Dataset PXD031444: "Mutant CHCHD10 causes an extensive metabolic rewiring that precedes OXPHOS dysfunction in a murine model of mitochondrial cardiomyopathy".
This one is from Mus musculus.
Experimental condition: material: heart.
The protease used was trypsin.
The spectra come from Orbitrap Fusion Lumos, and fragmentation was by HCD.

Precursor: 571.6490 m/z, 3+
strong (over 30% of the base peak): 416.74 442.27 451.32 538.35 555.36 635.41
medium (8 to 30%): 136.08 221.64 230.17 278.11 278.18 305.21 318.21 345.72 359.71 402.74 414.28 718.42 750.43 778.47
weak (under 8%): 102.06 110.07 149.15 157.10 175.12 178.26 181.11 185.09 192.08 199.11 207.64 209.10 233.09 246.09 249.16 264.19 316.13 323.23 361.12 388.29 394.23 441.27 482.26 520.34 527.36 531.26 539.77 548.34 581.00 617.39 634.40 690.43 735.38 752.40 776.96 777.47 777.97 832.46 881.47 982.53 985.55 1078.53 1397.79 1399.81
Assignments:
451.32 y1
538.35 y2
635.41 y3
318.21 y3++
750.43 y4
881.47 y5
442.27 b1
221.64 b1++
555.36 b2
278.18 b2++
718.42 b3
359.71 b3++
832.46 b4
416.74 b4++
482.26 b5++
1078.53 b6
539.77 b6++
520.34 y2-H2O
617.39 y3-H2O
531.26 b6-NH3++
414.28 a1
527.36 a2
690.43 a3
157.10 int(PS-CO)
185.09 int(PS)
246.09 int(NM)
278.11 int(YN)
361.12 int(NMD)
110.07 imm. H
136.08 imm. Y
305.21 tag ion
Best hit: [TMTpro]-HIYNMDPSK[TMTpro] [0.99]
Chemical formula: C64[13C]14H123N15[15N]4O21S
Calculated monoisotopic mass: 1711.9213 Da
Mass error: +2.3 ppm
Cleavages seen: 8 of 8
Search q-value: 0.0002
Source protein: Laminin subunit alpha-4 (Lama4, P97927)
Protein's organism: Mus musculus
Observed mass: 1711.925 Da
Residues whose order the peaks leave open: none